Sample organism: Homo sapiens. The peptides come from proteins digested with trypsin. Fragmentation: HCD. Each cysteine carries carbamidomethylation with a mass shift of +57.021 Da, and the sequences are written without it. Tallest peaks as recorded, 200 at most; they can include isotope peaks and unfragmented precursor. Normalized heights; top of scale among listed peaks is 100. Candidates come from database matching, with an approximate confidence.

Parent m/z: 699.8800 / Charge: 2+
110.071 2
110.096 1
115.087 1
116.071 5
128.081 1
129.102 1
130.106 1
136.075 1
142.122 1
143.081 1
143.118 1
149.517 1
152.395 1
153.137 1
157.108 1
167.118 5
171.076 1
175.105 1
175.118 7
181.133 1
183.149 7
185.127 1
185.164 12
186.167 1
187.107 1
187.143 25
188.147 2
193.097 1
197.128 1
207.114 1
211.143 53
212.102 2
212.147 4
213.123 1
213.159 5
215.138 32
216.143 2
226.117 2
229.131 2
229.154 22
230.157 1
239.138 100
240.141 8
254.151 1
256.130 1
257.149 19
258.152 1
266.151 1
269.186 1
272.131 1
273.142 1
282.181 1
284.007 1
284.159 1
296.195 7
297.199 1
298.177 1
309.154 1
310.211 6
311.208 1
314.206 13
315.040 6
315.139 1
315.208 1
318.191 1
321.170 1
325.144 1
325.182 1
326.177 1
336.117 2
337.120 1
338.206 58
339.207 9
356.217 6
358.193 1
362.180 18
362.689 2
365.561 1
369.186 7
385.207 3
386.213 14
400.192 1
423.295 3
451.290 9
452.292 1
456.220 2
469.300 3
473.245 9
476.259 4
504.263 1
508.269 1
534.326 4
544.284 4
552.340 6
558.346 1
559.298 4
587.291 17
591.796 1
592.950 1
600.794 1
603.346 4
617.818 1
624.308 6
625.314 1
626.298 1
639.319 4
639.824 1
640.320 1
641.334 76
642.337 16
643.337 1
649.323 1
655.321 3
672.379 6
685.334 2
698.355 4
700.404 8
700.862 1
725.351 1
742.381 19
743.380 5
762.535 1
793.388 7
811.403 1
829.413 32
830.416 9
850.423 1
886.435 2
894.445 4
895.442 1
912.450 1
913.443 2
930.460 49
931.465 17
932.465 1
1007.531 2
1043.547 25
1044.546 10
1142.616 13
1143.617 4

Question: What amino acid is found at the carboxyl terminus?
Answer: Arginine (R)

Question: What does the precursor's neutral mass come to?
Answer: 1397.745 Da = 2 × (m/z − 1.00728).

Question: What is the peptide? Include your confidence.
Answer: (+42.01)-TLVITSTPASPNR, probability 99%

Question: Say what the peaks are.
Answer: 175.118: y1+; 386.213: y3+; 473.245: y4+; 544.284: y5+; 641.334: y6+; 321.170: y6++; 742.381: y7+; 829.413: y8+; 930.460: y9+; 1043.547: y10+; 1142.616: y11+; 257.149: b2+; 356.217: b3+; 469.300: b4+; 157.108: y1-H2O+; 272.131: y2-NH3+; 369.186: y3-NH3+; 456.220: y4-NH3+; 624.308: y6-NH3+; 725.351: y7-NH3+; 362.689: y7-H2O++; 811.403: y8-H2O+; 912.450: y9-H2O+; 239.138: b2-H2O+; 338.206: b3-H2O+; 451.290: b4-H2O+; 552.340: b5-H2O+; 116.071: a1+; 229.154: a2+; 185.164: LV-CO internal; 187.143: IT-CO internal; 197.128: IT-H2O internal; 212.102: PN internal; 213.159: LV internal; 215.138: IT internal; 256.130: PAS internal; 296.195: VIT-H2O internal; 314.206: VIT internal; 186.167: LV-CO internal 13C; 188.147: IT-CO internal 13C; 216.143: IT internal 13C; 230.157: a2+ 13C; 240.141: b2-H2O+ 13C; 258.152: b2+ 13C; 297.199: VIT-H2O internal 13C; 315.208: VIT internal 13C; 339.207: b3-H2O+ 13C; 452.292: b4-H2O+ 13C; 625.314: y6-NH3+ 13C; 642.337: y6+ 13C; 643.337: y6+ 13C2; 743.380: y7+ 13C; 830.416: y8+ 13C; 931.465: y9+ 13C; 932.465: y9+ 13C2; 1044.546: y10+ 13C; 1143.617: y11+ 13C

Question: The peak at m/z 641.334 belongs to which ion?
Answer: m/z 641.334 is labelled y6+, which refers to the last 6 residues (PASPNR), charge 1+.

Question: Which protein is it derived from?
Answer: Guanine nucleotide exchange factor for Rab-3A (RAB3IL1, Q8TBN0), residues 159 to 171.

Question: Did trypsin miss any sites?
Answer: Zero missed sites.